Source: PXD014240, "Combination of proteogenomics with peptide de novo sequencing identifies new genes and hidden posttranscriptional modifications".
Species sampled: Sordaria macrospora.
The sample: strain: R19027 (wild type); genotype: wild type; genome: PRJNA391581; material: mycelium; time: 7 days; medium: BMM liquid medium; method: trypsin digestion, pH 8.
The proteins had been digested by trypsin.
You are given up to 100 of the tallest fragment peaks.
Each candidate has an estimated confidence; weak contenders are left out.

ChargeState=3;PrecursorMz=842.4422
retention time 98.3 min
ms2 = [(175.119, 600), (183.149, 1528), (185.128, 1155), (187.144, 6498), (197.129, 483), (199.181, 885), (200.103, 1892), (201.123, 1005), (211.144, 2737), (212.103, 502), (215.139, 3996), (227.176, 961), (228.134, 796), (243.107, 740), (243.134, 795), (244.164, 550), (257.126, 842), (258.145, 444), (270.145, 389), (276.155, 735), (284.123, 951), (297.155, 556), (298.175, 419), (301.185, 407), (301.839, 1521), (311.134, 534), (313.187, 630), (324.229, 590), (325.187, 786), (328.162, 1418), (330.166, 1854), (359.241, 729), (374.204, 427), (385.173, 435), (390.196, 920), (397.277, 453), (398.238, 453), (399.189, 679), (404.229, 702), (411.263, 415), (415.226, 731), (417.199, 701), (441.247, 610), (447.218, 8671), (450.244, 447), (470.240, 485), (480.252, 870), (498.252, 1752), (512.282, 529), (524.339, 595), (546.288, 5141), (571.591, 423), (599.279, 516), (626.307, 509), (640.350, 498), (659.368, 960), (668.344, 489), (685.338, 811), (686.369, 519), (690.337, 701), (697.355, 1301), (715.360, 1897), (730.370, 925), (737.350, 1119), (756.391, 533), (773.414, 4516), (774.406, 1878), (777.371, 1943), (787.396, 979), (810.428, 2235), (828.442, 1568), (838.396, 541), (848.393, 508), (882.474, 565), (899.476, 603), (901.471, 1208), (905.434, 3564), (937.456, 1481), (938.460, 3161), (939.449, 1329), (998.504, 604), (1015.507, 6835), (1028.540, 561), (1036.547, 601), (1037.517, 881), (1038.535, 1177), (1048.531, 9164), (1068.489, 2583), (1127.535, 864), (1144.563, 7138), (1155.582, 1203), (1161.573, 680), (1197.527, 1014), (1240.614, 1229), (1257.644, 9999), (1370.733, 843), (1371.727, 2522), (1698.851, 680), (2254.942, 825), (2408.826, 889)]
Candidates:
#1 TLDSVQALAQQILENQNIVGNEK (confidence 99%)
Calculated mass: 2524.3133 Da; Intensity explained: 58%; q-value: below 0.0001; Protein match: Nucleolar 27S pre-rRNA processing Urb2/Npa2 C-terminal domain-containing protein (SMACR_05331, A0A8S8ZUX2); Residues: 525-547; Taxon: Sordaria macrospora; Precursor neutral mass: 2524.305 Da
Assignments: 276.155 is y2 | 390.196 is y3 | 447.218 is y4 | 546.288 is y5 | 659.368 is y6 | 773.414 is y7 | 901.471 is y8 | 1015.507 is y9 | 1144.563 is y10 | 1257.644 is y11 | 1370.733 is y12 | 215.139 is b2 | 330.166 is b3 | 417.199 is b4 | 715.360 is b7 | 828.442 is b8 | 899.476 is b9 | 1155.582 is b11 | 258.145 is y2-H2O | 756.391 is y7-NH3 | 998.504 is y9-NH3 | 1127.535 is y10-NH3 | 1240.614 is y11-NH3 | 197.129 is b2-H2O | 399.189 is b4-H2O | 498.252 is b5-H2O | 626.307 is b6-H2O | 697.355 is b7-H2O | 810.428 is b8-H2O | 187.144 is a2 | 185.128 is internal AL | 199.181 is internal IL-CO | 200.103 is internal QA | 227.176 is internal IL | 228.134 is internal VQ | 243.107 is internal NQ | 243.134 is internal LE | 257.126 is internal QQ | 313.187 is internal QAL | 328.162 is internal AQQ | 441.247 is internal LAQQ